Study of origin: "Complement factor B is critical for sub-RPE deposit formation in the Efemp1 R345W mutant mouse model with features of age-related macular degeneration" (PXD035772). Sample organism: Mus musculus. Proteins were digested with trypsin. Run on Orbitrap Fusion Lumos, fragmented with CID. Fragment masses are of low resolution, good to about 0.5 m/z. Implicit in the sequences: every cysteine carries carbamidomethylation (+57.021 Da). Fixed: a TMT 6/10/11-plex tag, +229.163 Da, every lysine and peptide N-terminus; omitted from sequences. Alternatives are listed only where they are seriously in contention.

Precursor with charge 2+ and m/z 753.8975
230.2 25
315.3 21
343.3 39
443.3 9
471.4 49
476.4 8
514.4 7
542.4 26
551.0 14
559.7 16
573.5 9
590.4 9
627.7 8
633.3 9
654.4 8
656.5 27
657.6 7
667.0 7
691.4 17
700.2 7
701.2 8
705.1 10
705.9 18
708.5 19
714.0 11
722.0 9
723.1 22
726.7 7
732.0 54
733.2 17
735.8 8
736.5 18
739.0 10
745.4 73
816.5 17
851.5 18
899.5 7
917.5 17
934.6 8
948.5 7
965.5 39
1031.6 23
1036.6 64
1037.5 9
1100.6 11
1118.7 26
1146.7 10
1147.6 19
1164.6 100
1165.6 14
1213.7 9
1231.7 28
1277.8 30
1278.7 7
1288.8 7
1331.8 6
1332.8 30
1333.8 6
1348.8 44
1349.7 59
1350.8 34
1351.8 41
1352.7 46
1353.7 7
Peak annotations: y4+ 476.4, y5+ +N 590.4, y6+ +T 691.4, y7+ +C 851.5, y8+ +N 965.5, y9+ +A 1036.6, y10+ +Q 1164.6, b1+ +L 343.3, b2+ +Q 471.4, b3+ +A 542.4, b4+ +N 656.5, b5+ +C 816.5, b6+ +T 917.5, b7+ +N 1031.6, b8+ +S 1118.7, b9+ +I 1231.7, b10+ +T 1332.8, y8-NH3+ 948.5, y10-H2O+ 1146.7, y10-NH3+ 1147.6, b6-H2O+ 899.5, b8-H2O+ 1100.6, b9-H2O+ 1213.7, a1+ 315.3, a2+ 443.3, a3+ 514.4, precursor-H2O++ 745.4, b4+ iso1 657.6, y9+ iso1 1037.5, y10+ iso1 1165.6, b10+ iso1 1333.8
First choice: LQANCTNSITR, probability 0.99
PTMs: only the fixed ones
Calculated mass: 1505.7823 Da
Error: -1.2 ppm
Explained intensity: 55%
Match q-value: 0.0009
Taxon: Mus musculus
Neutral mass: 1505.780 Da
Residues the ladder does not order: none